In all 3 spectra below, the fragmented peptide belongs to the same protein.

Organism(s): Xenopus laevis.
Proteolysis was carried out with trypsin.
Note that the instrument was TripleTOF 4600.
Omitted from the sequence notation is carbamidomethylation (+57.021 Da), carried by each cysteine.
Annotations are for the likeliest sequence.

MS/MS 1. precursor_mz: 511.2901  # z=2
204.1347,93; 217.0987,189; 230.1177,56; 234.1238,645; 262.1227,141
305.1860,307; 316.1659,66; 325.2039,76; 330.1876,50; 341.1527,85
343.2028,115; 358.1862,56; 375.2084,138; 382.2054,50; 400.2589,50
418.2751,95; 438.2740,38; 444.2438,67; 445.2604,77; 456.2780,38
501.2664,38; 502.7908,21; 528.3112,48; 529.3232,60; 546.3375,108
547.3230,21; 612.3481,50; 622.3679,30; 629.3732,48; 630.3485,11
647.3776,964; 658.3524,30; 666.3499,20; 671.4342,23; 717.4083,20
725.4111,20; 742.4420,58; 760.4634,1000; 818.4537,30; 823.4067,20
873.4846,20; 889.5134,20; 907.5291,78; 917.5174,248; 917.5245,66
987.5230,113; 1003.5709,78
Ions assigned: [(204.1347, "y(2)"), (305.1860, "y(3)"), (418.2751, "y(4)"), (546.3375, "y(5)"), (647.3776, "y(6)"), (760.4634, "y(7)"), (907.5291, "y(8)"), (262.1227, "b(2)"), (375.2084, "b(3)"), (717.4083, "b(6)"), (818.4537, "b(7)"), (400.2589, "y(4)-H2O"), (528.3112, "y(5)-H2O"), (629.3732, "y(6)-H2O"), (630.3485, "y(6)-NH3"), (742.4420, "y(7)-H2O"), (889.5134, "y(8)-H2O"), (445.2604, "y(8)-H2O++"), (358.1862, "b(3)-NH3"), (234.1238, "a(2)"), (230.1177, "internal TQ"), (343.2028, "internal LTQ")]
Proposed sequence: NFLTQLTGK (confidence 99%)

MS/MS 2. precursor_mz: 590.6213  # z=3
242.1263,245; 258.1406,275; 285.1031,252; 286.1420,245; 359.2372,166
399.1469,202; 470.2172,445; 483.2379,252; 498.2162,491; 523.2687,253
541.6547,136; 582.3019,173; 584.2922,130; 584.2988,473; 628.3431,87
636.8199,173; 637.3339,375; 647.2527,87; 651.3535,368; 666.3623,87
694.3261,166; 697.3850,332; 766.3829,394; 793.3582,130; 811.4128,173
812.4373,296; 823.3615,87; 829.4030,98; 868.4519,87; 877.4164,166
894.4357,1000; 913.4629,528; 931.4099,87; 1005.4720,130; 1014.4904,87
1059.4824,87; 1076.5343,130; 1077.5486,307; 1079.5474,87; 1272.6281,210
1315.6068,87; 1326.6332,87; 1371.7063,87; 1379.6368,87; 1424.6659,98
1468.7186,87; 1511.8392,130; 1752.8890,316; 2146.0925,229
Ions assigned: [(483.2379, "y(4)"), (242.1263, "y(4)++"), (584.2922, "y(5)"), (697.3850, "y(6)"), (913.4629, "y(8)"), (1272.6281, "y(11)"), (636.8199, "y(11)++"), (1371.7063, "y(12)"), (285.1031, "b(2)"), (399.1469, "b(3)"), (498.2162, "b(4)"), (694.3261, "b(6)"), (1424.6659, "b(12)"), (1059.4824, "y(9)-NH3"), (1468.7186, "y(13)-NH3"), (470.2172, "a(4)")]
Proposed sequence: M[+15.9949]HNVPVYTDITHGNR (confidence 99%)

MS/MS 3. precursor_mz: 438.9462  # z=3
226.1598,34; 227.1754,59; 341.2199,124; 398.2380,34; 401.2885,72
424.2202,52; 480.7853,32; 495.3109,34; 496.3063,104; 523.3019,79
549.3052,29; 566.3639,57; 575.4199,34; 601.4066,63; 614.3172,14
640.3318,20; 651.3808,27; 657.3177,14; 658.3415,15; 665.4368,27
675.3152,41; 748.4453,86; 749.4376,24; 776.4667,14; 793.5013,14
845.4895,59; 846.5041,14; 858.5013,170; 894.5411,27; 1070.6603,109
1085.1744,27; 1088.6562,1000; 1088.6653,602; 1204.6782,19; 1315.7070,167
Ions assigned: [(341.2199, "y(3)"), (566.3639, "y(5)"), (665.4368, "y(6)"), (793.5013, "y(7)"), (894.5411, "y(8)"), (496.3063, "y(9)++"), (1088.6562, "y(10)"), (227.1754, "b(2)"), (846.5041, "b(8)"), (776.4667, "y(7)-NH3"), (424.2202, "internal PPTQ"), (651.3808, "internal PTQVPK")]
Proposed sequence: LIPPTQVPKPPK (confidence 99%)

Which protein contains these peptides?
Large ribosomal subunit protein mL49 (XELAEV_18022114mg, A0A974D459).

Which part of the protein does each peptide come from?
LIPPTQVPKPPK (51-62), MHNVPVYTDITHGNR (90-104), NFLTQLTGK (125-133).

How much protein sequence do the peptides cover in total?
36 of the 165 residues, or 22%.